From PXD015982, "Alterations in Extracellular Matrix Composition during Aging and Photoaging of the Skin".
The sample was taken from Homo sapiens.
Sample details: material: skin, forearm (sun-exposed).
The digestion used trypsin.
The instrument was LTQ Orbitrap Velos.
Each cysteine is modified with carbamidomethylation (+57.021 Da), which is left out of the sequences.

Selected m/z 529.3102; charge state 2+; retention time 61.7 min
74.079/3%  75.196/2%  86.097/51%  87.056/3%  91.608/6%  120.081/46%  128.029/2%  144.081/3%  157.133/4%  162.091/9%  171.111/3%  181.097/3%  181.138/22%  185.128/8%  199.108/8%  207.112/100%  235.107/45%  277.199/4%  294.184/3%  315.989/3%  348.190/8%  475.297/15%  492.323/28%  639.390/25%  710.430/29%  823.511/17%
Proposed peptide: YALKHGQLK
Est. probability: 70%
Not ruled out: something else [30%]
Observed mass: 1056.606 Da
Matched peaks: a2 = 207.112; imm(L/I) = 86.097; b2 = 235.107; y6 = 710.430; y7 = 823.511; b3 = 348.190; internal AL = 185.128; internal AL-28 = 157.133